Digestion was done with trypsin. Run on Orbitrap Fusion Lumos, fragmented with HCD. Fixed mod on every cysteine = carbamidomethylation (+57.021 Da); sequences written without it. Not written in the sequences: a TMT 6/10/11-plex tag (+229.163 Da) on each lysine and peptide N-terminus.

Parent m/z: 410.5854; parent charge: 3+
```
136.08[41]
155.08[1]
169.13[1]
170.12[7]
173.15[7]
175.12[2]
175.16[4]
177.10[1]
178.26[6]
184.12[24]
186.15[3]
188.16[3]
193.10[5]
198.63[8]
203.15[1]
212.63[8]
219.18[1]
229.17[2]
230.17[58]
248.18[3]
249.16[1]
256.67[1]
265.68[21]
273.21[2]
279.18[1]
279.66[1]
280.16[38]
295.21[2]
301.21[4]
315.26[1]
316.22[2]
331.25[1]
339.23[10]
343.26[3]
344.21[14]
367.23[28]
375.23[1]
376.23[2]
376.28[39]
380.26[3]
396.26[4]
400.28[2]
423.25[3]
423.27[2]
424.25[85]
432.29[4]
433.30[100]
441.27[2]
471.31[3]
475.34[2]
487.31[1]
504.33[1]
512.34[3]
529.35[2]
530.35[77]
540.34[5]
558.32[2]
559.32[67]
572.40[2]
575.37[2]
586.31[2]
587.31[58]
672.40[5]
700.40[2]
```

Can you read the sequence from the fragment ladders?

From precursor m/z 410.5854 and charge 3+, the neutral mass comes to 1228.734 Da.

y ions in order from the C-terminus, measured from water plus a proton (19.018):
y1 376.28: +357.26 = K(+229.16)
y2 433.30: +57.02 = G
y3 530.35: +97.05 = P
Subtracting the last y ion from MH+: 699.39 = unidentified residues

b-ion series, N-terminus onward, starting at 1.007 (a proton):
b1 367.23: +366.22 = H with the terminal +229.16
b2 424.25: +57.02 = G
b3 587.31: +163.06 = Y
b4 700.40: +113.09 = L/I
Step from the last b ion to MH+ less water: 511.33 = unidentified residues

The matched sequence, HGYIPGK, has a theoretical mass of 1228.733 Da. Caveat: nothing in these steps tells L from I.

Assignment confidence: almost certain
Assigned peaks: 136.08 (Imm-Y), 155.08 (int(PG)), 184.12 (b1++), 212.63 (b2++), 230.17 (intact tag), 265.68 (y3++), 339.23 (a1), 367.23 (b1), 376.28 (y1), 396.26 (a2), 424.25 (b2), 433.30 (y2), 512.34 (y3-H2O), 530.35 (y3), 559.32 (a3), 587.31 (b3), 672.40 (a4), 700.40 (b4)